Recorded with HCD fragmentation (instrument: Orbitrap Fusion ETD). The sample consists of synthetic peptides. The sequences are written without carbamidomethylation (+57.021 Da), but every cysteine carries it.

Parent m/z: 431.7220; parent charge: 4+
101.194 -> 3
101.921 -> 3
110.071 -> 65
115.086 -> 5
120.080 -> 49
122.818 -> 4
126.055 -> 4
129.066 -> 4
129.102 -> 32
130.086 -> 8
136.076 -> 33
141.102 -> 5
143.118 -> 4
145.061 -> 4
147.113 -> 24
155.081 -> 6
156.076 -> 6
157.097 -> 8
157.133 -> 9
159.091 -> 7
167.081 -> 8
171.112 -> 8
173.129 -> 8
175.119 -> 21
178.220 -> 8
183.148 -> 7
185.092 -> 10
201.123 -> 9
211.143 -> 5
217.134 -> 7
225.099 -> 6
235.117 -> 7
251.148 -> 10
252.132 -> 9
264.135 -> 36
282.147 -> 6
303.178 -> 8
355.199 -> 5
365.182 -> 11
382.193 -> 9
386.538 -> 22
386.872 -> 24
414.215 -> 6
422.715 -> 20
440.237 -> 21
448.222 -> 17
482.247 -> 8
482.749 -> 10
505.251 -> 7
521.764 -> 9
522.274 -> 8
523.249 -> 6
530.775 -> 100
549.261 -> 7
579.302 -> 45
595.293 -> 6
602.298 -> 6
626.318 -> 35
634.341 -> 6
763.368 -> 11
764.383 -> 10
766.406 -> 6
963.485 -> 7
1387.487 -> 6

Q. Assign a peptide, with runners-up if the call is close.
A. PSPPSTPPSLHWHQR
Match probability: 0.99

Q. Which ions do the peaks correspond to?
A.
530.775	y8++
110.071	H immonium
579.302	y9++
264.135	b3-H2O+
626.318	y4+
386.872	y9+++ M+1
386.538	y9+++
175.119	y1+
440.237	y3+
448.222	b5-H2O+
763.368	y5+
764.383	y5+ M+1
185.092	b2+
251.148	int. LH
201.123	int. SL
382.193	y5++
521.764	y8-H2O++
157.097	a2+
482.247	y7++
167.081	b2-H2O+
173.129	int. SL-CO
522.274	y8-H2O++ M+1
303.178	y2+
549.261	b6-H2O+
963.485	y7+
159.091	W immonium
282.147	b3+